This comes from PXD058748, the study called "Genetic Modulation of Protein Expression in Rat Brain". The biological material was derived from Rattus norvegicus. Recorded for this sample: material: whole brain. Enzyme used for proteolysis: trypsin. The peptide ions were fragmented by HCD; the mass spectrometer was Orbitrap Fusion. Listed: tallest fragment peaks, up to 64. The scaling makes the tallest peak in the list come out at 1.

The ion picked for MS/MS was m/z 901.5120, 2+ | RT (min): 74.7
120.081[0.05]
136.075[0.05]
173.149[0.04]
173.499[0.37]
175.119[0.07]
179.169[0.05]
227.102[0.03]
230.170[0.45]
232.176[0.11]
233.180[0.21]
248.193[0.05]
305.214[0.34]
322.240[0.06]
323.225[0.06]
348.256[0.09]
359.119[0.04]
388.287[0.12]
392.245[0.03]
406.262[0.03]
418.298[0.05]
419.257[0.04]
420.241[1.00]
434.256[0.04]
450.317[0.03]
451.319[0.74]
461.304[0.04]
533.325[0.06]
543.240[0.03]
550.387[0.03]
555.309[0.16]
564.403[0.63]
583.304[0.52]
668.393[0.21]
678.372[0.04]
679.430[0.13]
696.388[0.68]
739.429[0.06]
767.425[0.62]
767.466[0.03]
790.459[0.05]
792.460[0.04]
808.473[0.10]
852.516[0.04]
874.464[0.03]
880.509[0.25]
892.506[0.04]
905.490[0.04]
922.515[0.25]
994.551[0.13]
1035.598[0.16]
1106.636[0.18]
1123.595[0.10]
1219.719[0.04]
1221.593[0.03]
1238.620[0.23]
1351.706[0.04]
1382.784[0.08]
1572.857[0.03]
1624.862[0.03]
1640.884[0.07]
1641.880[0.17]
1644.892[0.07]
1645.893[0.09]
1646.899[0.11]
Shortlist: {"(tmtpro)-DYIALNEDLK(tmtpro)": "uncertain", "(tmtpro)-DYLALNEDLK(tmtpro)": "uncertain"}
These differ only by I and L, which have the same mass.
Measured neutral mass: 1801.009 Da
Labelled peaks for the first candidate: imm Y at 136.075, whole tag at 305.214, int(NED) at 359.119, a1 at 392.245, b1 at 420.241, y1 at 451.319, a2 at 555.309, y2 at 564.403, b2 at 583.304, a3 at 668.393, b3-H2O at 678.372, y3 at 679.430, b3 at 696.388, a4 at 739.429, b4 at 767.425, y4-H2O at 790.459, y4 at 808.473, a5 at 852.516, b5 at 880.509, p-H2O^2+ at 892.506, y5-NH3 at 905.490, y5 at 922.515, b6 at 994.551, y6 at 1035.598, y7 at 1106.636, b7 at 1123.595, y8 at 1219.719, b8-NH3 at 1221.593, b8 at 1238.620, b9 at 1351.706, y9 at 1382.784